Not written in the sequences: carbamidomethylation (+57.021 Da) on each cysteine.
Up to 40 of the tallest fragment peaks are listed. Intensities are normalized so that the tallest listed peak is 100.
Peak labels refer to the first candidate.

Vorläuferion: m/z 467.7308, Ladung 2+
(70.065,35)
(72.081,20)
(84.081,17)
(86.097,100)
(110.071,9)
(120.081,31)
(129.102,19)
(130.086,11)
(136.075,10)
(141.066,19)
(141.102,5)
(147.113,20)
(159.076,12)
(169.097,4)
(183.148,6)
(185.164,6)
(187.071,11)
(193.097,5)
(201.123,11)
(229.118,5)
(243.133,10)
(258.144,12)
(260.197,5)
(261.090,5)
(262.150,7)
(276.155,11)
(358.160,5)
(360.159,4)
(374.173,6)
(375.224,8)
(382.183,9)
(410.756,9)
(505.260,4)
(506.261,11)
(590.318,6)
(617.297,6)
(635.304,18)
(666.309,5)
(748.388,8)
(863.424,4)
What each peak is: 147.11: y1 +K | 276.16: y2 +E | 375.22: y3 +V | 506.26: y4 +M | 635.30: y5 +E | 748.39: y6 +I | 863.42: y7 +D | 187.07: b2 +AD | 129.10: y1-18 | 130.09: y1-17 | 258.14: y2-18 | 617.30: y5-18 | 159.08: a2 | 201.12: int DI-28 | 229.12: int DI | 243.13: int IE | 261.09: int EM | 358.16: int DIE | 360.16: int EMV | 374.17: int IEM | 72.08: imm. V | 84.08: imm. K-17 | 86.10: imm. L/I
Assignment: ADIEMVEK
Match confidence: 99%
Error: -0.7 ppm
Intensity explained: 65%
Backbone bonds with an ion: 7 of 7
Source protein: CYP3A (MEDL_13634, A0A8S3QVL4)
Taxon: Mytilus edulis
Precursor neutral mass: 933.447 Da

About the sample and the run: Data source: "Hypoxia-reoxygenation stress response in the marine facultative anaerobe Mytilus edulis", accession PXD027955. The biological material was derived from Mytilus edulis. Sample conditions: material: digestive gland mitochondria; extract: phosphoprotein enrichment; treatment: hypoxia-reoxygenation (10 min anoxia, 15 min reoxygenation). Digestion: trypsin. Instrument of acquisition: Q Exactive.